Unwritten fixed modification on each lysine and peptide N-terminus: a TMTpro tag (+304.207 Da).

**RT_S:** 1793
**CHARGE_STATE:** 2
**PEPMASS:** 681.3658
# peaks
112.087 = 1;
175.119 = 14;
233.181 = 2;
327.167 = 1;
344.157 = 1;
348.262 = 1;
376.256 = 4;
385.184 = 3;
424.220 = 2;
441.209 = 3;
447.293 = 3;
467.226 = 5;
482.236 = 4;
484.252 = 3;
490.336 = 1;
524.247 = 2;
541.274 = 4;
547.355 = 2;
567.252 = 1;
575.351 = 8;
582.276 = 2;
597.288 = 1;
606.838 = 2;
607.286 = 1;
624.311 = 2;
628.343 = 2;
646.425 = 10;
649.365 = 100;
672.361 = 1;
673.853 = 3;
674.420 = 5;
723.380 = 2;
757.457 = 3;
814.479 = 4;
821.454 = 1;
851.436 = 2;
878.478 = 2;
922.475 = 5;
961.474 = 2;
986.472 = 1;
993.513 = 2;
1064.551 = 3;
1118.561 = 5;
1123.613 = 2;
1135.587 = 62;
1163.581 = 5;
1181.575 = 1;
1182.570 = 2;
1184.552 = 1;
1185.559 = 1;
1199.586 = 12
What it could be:
  AAQVM[+15.9949]GPPDR (99%)
Modifications: oxidation on M5
Elemental formula: C51[13C]7H97N15[15N]2O18S
Cleavages seen: 7 of 9
Protein match: Far upstream element (FUSE) binding protein 3 (Fubp3, Q3TIX6)
Residues: 300-309
Species: Mus musculus
Residues whose order the peaks leave open: P7-D9
Fragment annotation: 112.087: imm. R-NH3 | 175.119: y1 | 348.262: a1 | 376.256: b1 | 385.184: y7-H2O++ | 447.293: b2 | 467.226: y4-NH3 | 484.252: y4 | 524.247: y5-NH3 | 541.274: y5 | 547.355: a3 | 575.351: b3 | 624.311: y6-CH4SO | 646.425: a4 | 649.365: parent-CH4SO++ | 672.361: parent-H2O++ | 674.420: b4 | 723.380: y7-CH4SO | 757.457: b5-CH4SO | 814.479: b6-CH4SO | 821.454: b5 | 851.436: y8-CH4SO | 878.478: b6 | 922.475: y9-CH4SO | 986.472: y9 | 1123.613: b9-CH4SO

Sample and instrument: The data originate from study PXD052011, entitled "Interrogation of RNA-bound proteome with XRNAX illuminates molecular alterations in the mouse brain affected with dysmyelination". Sampled organism(s): Mus musculus. Recorded for this sample: material: whole brain. The digestion used trypsin. The instrument in this experiment was Q Exactive HF-X; ions were fragmented by HCD.